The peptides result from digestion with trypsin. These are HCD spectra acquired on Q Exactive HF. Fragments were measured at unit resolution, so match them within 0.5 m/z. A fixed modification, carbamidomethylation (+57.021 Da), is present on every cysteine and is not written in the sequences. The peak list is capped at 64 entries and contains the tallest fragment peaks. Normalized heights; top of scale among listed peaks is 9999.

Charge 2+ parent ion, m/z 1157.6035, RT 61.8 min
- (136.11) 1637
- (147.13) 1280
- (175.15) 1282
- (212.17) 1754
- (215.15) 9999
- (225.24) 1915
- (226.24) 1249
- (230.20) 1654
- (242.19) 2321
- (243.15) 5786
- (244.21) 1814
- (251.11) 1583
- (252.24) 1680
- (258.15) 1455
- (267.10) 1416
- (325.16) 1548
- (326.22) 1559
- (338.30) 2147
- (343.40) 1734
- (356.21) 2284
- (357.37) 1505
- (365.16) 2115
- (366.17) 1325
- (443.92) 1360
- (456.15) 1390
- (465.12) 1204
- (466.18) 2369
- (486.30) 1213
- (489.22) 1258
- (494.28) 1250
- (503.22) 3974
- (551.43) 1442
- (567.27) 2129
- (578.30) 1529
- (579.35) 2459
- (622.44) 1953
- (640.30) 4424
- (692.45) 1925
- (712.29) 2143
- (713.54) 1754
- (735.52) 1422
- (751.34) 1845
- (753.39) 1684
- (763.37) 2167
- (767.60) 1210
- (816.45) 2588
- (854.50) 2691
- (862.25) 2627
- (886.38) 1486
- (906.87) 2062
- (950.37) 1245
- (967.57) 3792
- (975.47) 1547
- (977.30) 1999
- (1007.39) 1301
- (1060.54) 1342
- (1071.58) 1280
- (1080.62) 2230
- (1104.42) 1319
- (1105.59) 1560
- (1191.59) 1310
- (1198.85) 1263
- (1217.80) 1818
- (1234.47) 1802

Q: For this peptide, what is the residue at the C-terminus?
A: Lysine, symbol K.

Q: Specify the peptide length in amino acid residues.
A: The peptide has 19 residues.

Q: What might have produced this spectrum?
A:
  EILQTYGYEHILTLHNLEK - 99%

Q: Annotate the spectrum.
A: 215.15 is a2, 243.15 is b2, 640.30 is y5, 503.22 is y4, 967.57 is y8, 854.50 is y7, 466.18 is b4-H2O, 356.21 is b3, 1080.62 is y9, 338.30 is b3-H2O, 567.27 is b5-H2O, 1217.80 is y10, 1234.47 is b10, 753.39 is y6, 136.11 is imm Y, 258.15 is y2-H2O, 147.13 is y1, 950.37 is b8-H2O, 486.30 is y4-NH3

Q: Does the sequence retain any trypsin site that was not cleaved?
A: Missed sites: 0.

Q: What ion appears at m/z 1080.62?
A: m/z 1080.62 is due to y9, that is, the last 9 residues (ILTLHNLEK), charge 1+.

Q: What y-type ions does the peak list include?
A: y1, y4, y5, y6, y7, y8, y9 and y10.